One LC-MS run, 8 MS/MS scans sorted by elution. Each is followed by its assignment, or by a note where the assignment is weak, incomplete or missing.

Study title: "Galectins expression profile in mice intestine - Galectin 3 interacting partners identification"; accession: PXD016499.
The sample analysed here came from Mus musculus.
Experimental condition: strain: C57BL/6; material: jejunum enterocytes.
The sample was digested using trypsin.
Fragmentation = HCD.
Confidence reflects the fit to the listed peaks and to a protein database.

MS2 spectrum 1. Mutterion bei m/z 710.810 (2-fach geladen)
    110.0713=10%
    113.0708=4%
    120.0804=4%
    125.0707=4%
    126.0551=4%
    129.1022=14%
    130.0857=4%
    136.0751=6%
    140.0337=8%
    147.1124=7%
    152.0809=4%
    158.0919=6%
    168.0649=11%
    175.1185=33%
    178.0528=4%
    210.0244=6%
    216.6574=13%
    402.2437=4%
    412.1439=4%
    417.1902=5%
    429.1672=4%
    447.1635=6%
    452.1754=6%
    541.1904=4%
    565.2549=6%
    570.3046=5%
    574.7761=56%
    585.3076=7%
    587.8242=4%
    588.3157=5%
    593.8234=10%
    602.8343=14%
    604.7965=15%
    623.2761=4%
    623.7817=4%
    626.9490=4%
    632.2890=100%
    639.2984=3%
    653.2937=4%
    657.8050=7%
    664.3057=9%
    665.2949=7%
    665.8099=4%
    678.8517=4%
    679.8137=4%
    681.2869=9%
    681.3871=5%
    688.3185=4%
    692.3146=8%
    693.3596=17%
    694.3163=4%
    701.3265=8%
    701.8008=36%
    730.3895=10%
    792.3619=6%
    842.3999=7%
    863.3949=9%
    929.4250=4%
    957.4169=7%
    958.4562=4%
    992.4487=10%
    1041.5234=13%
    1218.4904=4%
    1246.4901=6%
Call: [Acetyl]-DDREAQSIC[Carbamidomethyl]ER [fair]
Explained peaks: y10^2 = 632.2890 | y9^2 = 574.7761 | p-H2O^2 = 701.8008 | y1 = 175.1185 | y8 = 992.4487 | y5 = 664.3057 | y7 = 863.3949 | b8 = 957.4169 | b10 = 1246.4901 | y1-NH3 = 158.0919 | y3-NH3 = 447.1635 | y6 = 792.3619 | b4-NH3 = 541.1904 | b3-NH3 = 412.1439 | y10-NH3^2 = 623.7817 | b3 = 429.1672 | y10-H2O^2 = 623.2761 | a8 = 929.4250

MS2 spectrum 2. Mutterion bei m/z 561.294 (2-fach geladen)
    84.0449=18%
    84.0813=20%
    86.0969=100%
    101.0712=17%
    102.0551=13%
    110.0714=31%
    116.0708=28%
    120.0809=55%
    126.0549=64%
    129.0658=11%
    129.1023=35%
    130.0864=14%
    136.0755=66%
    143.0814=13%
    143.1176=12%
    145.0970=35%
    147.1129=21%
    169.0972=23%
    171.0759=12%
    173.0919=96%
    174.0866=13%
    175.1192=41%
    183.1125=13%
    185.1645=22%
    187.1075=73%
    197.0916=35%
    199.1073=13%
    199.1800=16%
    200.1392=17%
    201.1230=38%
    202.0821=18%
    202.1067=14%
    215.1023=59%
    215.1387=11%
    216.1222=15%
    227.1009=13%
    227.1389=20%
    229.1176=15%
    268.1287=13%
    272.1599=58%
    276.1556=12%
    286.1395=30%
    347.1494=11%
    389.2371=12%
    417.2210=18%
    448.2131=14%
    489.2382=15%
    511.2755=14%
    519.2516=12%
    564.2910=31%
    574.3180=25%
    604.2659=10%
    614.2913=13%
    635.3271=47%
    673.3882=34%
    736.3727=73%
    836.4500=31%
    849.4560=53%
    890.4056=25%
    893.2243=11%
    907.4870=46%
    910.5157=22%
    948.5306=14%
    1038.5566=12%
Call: [Acetyl]-TAAYVNAIEK [fair]
Explained peaks: immonium L/I = 86.0969 | a2 = 187.1075 | immonium Y = 136.0755 | b2 = 215.1023 | y8 = 907.4870 | b2-H2O = 197.0916 | y1-H2O = 129.1023 | y6 = 673.3882 | y7 = 836.4500 | b3 = 286.1395 | a1 = 116.0708 | y5 = 574.3180 | y1 = 147.1129 | immonium K-NH3 = 84.0813 | immonium E-H2O = 84.0449 | y1-NH3 = 130.0864 | immonium E = 102.0551 | b3-H2O = 268.1287 | y2 = 276.1556 | y3 = 389.2371

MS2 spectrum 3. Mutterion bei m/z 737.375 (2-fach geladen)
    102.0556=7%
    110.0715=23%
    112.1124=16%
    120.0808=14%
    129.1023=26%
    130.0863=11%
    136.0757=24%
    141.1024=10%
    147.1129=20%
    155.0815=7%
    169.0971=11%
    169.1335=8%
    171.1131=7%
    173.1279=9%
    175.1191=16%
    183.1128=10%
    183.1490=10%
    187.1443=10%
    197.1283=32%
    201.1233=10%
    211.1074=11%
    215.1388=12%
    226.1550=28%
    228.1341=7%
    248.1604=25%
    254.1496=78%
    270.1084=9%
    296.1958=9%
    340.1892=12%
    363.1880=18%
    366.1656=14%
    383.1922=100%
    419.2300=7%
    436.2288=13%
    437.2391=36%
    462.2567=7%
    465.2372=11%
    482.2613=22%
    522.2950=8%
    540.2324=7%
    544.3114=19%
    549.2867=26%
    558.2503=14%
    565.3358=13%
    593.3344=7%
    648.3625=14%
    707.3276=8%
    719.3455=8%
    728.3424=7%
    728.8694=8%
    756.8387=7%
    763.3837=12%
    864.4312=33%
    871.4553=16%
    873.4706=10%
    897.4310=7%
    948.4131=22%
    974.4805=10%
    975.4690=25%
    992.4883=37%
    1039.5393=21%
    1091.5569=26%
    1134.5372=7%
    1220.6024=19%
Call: [Delta:H(2)C(2)]-INEVQTDVSVDTK [good]
Calculated monoisotopic mass: 1472.7359 Da | Share of listed intensity explained: 55% | Protein's organism: Mus musculus
Explained peaks: b3 = 383.1922 | b2 = 254.1496 | y9 = 992.4883 | y8 = 864.4312 | a2 = 226.1550 | y1-H2O = 129.1023 | y5 = 549.2867 | y10 = 1091.5569 | y2 = 248.1604 | y9-NH3 = 975.4690 | b4 = 482.2613 | y1 = 147.1129 | y11 = 1220.6024 | y3 = 363.1880 | a1 = 112.1124 | y6 = 648.3625 | b3-NH3 = 366.1656 | y7 = 763.3837 | b4-NH3 = 465.2372 | y1-NH3 = 130.0863 | y9-H2O = 974.4805 | p-NH3^2 = 728.8694 | immonium E = 102.0556 | internal VQ = 228.1341 | y4 = 462.2567

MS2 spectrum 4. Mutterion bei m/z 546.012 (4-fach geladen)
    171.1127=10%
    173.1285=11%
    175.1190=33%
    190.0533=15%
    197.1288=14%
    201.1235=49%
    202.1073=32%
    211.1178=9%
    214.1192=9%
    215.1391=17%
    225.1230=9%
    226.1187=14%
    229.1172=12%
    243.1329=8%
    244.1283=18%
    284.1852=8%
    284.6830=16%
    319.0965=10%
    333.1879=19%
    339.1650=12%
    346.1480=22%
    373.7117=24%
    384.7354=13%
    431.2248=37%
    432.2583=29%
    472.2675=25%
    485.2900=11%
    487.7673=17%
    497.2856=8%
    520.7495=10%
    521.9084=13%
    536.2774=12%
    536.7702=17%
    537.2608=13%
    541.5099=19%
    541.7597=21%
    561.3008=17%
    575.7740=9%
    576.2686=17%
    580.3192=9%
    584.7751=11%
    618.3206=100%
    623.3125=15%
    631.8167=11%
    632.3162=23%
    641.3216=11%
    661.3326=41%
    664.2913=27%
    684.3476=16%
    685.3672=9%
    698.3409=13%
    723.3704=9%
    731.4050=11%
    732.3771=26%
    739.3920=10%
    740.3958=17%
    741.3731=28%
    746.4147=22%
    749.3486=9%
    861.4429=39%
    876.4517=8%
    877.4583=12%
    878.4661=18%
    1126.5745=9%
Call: ARPFPDGLAEDIDKGEVSAR and a calcium ion in place of two protons (+37.947 Da), position not fixed by the fragments [good]
Protein's organism: Mus musculus
Explained peaks: y6 = 618.3206 | internal DI-CO = 201.1235 | y8 = 861.4429 | y8^2 = 431.2248 | y1 = 175.1190 | y4 = 432.2583 | b7 = 741.3731 | y12^2 = 664.2913 | b4 = 472.2675 | y7^2 = 373.7117 | y7 = 746.4147 | p-NH3^4 = 541.7597 | y3 = 333.1879 | p-H2O^4 = 541.5099 | internal DK = 244.1283 | y9^2 = 487.7673 | y5 = 561.3008 | y10-NH3^2 = 536.7702 | b6 = 684.3476 | b14^3 = 521.9084 | y10-H2O^2 = 536.2774 | internal DI = 229.1172 | internal GL = 171.1127 | b2-NH3 = 211.1178 | y14^2 = 749.3486

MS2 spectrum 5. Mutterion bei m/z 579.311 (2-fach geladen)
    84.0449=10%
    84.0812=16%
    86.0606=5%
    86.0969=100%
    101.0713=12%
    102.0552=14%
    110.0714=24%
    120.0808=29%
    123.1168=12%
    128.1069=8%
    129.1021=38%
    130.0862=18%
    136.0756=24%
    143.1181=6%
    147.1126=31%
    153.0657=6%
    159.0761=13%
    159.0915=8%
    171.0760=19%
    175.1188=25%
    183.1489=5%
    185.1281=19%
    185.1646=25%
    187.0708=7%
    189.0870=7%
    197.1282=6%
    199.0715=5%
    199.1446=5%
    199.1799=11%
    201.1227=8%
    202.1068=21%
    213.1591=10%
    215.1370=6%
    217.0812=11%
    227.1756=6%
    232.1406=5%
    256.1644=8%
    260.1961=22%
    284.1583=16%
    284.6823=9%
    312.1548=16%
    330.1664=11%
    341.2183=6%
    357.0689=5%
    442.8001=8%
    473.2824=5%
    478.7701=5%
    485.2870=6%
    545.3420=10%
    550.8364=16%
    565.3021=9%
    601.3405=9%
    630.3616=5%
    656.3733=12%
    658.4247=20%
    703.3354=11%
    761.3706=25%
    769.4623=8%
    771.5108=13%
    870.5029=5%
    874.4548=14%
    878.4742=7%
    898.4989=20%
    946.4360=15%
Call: [Acetyl]-AGIIC[Carbamidomethyl]QLNAR [fair]
Explained peaks: immonium L/I = 86.0969 | y1 = 175.1188 | y6 = 761.3706 | b2 = 171.0760 | b3 = 284.1583 | y7 = 874.4548 | immonium Q = 101.0713 | immonium Q-NH3 = 84.0449 | y5 = 601.3405 | a3 = 256.1644 | b2-H2O = 153.0657 | y4 = 473.2824 | a1 = 86.0606

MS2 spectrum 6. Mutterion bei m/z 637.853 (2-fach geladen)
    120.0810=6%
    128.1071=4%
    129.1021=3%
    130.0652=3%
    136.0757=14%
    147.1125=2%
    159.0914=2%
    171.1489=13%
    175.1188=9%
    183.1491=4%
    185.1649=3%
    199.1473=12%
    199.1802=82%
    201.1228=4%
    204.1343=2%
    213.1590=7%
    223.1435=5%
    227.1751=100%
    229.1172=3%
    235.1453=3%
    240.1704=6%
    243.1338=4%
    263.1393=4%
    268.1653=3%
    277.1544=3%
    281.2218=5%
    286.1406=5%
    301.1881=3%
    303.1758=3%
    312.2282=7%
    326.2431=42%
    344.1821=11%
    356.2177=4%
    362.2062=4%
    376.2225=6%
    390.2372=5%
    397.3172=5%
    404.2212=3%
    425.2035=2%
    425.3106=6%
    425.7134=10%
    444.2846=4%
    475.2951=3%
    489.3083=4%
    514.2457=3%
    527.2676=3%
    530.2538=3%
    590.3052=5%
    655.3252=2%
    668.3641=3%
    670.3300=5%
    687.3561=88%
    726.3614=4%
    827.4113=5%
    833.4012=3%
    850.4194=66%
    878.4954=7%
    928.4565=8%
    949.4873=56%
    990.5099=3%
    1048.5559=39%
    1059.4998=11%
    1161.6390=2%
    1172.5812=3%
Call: [Delta:H(2)C(2)]-QLEPIYTSLGK [speculative]
Explained peaks: immonium Y = 136.0757 | y8 = 878.4954 | a2 = 240.1704 | y1-H2O = 129.1021 | y6 = 668.3641 | b2 = 268.1653 | y9-NH3 = 990.5099 | y2 = 204.1343 | y1 = 147.1125

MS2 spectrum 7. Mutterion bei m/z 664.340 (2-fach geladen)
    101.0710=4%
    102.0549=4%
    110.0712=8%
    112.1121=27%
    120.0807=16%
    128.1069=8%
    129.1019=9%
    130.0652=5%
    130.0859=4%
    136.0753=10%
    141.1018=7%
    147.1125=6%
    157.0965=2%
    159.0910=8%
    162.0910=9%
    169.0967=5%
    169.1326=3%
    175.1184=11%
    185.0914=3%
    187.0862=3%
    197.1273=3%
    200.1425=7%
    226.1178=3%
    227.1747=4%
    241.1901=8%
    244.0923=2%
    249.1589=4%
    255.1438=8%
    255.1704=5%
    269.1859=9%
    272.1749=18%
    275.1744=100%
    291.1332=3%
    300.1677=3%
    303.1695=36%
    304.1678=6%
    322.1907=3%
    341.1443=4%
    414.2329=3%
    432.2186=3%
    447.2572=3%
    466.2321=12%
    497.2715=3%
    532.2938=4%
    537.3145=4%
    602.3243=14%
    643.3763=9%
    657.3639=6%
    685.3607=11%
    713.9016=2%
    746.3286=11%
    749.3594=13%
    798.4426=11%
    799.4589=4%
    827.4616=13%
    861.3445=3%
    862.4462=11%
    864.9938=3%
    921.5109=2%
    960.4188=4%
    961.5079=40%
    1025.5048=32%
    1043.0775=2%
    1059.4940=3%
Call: [Delta:H(2)C(2)]-YIYIM[Oxidation]GIQER [good]
Calculated monoisotopic mass: 1326.6642 Da | Share of listed intensity explained: 53% | Protein's organism: Mus musculus
Explained peaks: a2 = 275.1744 | y8-CH4SO = 961.5079 | b2 = 303.1695 | y8 = 1025.5048 | y5 = 602.3243 | y6 = 749.3594 | b3 = 466.2321 | y1 = 175.1184 | y6-CH4SO = 685.3607 | y7 = 862.4462 | y7-CH4SO = 798.4426 | immonium Y = 136.0753 | a1 = 162.0910 | immonium Q = 101.0710 | immonium E = 102.0549 | y3 = 432.2186

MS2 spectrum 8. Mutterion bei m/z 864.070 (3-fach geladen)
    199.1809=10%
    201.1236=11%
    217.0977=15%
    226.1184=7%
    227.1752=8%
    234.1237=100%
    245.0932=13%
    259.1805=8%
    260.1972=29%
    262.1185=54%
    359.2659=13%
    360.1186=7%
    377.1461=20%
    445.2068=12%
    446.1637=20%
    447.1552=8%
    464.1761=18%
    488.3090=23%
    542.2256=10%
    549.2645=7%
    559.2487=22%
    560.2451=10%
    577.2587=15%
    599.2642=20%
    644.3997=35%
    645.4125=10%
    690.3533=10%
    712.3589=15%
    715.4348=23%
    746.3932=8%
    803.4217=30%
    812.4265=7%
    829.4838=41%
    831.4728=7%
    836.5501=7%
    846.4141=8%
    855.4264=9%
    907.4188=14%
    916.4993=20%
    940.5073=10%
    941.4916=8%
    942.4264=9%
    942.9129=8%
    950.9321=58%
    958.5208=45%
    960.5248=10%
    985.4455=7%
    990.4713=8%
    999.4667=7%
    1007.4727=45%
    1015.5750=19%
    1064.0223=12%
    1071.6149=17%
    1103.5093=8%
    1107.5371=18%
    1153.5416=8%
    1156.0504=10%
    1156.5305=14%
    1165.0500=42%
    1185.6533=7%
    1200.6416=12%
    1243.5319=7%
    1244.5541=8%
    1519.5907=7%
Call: NFDSLISSNC[Carbamidomethyl]TEELENAGVEVLK plus a sodium ion in place of a proton (+21.982 Da), site not determined [good]
Protein's organism: Mus musculus
Explained peaks: a2 = 234.1237 | y17^2 = 950.9321 | b2 = 262.1185 | y9 = 958.5208 | y18^2 = 1007.4727 | y21^2 = 1165.0500 | y8 = 829.4838 | y6 = 644.3997 | y2 = 260.1972 | y4 = 488.3090 | y7 = 715.4348 | b5-H2O = 559.2487 | b3 = 377.1461 | b4-H2O = 446.1637 | b4 = 464.1761 | y20^2 = 1107.5371 | y10 = 1071.6149 | b5 = 577.2587 | y16^2 = 907.4188 | y21-NH3^2 = 1156.5305 | b2-NH3 = 245.0932 | y3 = 359.2659 | y11 = 1200.6416 | y19^2 = 1064.0223 | internal SL = 201.1236 | b5-NH3 = 560.2451 | internal LI-CO = 199.1809 | y21-H2O^2 = 1156.0504 | b6 = 690.3533 | y9-H2O = 940.5073 | y17-NH3^2 = 942.4264 | b4-NH3 = 447.1552 | internal LI = 227.1752 | y9-NH3 = 941.4916 | b3-NH3 = 360.1186 | a5 = 549.2645 | b13 = 1519.5907